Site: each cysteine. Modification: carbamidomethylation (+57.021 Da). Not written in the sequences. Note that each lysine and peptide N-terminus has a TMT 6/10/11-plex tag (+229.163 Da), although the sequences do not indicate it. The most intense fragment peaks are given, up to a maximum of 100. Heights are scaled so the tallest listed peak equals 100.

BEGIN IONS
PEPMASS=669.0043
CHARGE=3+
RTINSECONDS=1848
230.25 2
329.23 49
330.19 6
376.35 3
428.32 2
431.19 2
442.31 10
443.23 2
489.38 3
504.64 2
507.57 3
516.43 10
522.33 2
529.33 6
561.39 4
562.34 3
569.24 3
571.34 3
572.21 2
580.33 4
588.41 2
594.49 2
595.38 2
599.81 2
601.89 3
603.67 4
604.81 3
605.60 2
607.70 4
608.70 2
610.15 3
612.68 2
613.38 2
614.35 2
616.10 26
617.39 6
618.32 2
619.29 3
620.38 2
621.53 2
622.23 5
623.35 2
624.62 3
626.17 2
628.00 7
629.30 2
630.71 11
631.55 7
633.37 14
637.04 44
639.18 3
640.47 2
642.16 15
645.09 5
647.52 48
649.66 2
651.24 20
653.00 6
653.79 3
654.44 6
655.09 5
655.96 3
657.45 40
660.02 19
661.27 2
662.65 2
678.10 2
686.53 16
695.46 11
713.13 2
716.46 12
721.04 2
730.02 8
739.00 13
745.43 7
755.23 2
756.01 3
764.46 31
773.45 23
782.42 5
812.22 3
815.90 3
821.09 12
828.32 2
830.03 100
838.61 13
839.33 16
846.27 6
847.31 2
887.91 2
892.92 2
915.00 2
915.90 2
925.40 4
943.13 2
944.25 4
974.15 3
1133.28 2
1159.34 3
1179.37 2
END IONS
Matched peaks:
y3: 329.23
y4: 442.31
y4+i: 443.23
b2: 489.38
b8(2+): 516.43
y5: 529.33
b3: 617.39
b3+i: 618.32
b10(2+): 630.71
b11-H2O(2+) or y14-NH3(2+): 686.53
b4: 716.46
b12-H2O(2+): 730.02
b12(2+): 739.00
y7: 745.43
b5: 773.45
b13(2+): 782.42
b14-H2O(2+): 830.03
b14(2+): 839.33
Possible identities:
- MQQVGGNSQTESSLPGR - confident
Mods: only the fixed ones
Elemental formula: C78[13C]4H138N25[15N]O30S
Mass error: +0.7 ppm
Matched intensity: 38%
Bond coverage: 9 of 16
Protein: C-Jun-amino-terminal kinase-interacting protein 3 (MAPK8IP3, Q9UPT6)
Protein positions: 184-200
Measured neutral mass: 2003.991 Da
Order not shown by the fragments: M1-Q2, G6-S8, Q9-T10, E11-S12, P15-R17

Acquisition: Sample species: Homo sapiens. Conditions of this sample: run type: fraction series; material: hiPSC-derived pancreatic endocrine cells and adult pancreatic islets (mixed in TMT pool); extract: basic pH reversed-phase peptide fraction. Enzyme used for proteolysis: trypsin. MS2 spectra: CID, acquired on Orbitrap Fusion. Fragment m/z values are accurate only to about 0.5.